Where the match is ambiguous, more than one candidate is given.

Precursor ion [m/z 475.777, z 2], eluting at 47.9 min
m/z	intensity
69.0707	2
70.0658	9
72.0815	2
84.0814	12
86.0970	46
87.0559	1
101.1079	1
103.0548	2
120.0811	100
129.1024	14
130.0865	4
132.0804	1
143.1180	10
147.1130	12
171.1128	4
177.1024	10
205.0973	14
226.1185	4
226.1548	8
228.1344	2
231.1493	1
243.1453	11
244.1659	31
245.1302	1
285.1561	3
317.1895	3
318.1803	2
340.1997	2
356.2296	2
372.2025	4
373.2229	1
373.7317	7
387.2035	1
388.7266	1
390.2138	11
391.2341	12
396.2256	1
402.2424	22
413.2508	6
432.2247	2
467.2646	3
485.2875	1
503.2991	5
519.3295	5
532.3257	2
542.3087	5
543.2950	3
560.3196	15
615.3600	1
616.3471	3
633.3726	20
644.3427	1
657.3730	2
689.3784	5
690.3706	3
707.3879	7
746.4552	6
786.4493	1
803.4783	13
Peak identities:
147.1130 → y(1)
244.1659 → y(2)
391.2341 → y(3)
519.3295 → y(4)
633.3726 → y(5)
317.1895 → y(5)^2
746.4552 → y(6)
373.7317 → y(6)^2
803.4783 → y(7)
402.2424 → y(7)^2
205.0973 → b(2)
318.1803 → b(3)
432.2247 → b(4)
560.3196 → b(5)
707.3879 → b(6)
129.1024 → y(1)-H2O
130.0865 → y(1)-NH3
226.1548 → y(2)-H2O
373.2229 → y(3)-H2O
616.3471 → y(5)-NH3
786.4493 → y(7)-NH3
542.3087 → b(5)-H2O
543.2950 → b(5)-NH3
689.3784 → b(6)-H2O
177.1024 → a(2)
532.3257 → a(5)
467.2646 → parent-NH3^2
143.1180 → internal GI-CO
171.1128 → internal GI
228.1344 → internal IN
243.1453 → internal NK
245.1302 → internal FP
285.1561 → internal GIN
356.2296 → internal INK
390.2138 → internal NKF
413.2508 → internal GINK
503.2991 → internal INKF
70.0658 → imm(P)
84.0814 → imm(K-NH3)
86.0970 → imm(L/I)
87.0559 → imm(N)
101.1079 → imm(K)
120.0811 → imm(F)
Plausible peptides:
1. FGINKFPK, near certain, 99%
Mods: none
Chemical formula: C47H71N11O10
Monoisotopic mass: 949.5385 Da
Explained intensity: 94%
Source protein: TPR domain protein (PBR_1107, D8E017)
Organism: Segatella baroniae
Residues whose order the peaks leave open: none

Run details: This sample is of Segatella baroniae B14 origin. Protease used: trypsin. Acquired on Q Exactive HF with HCD.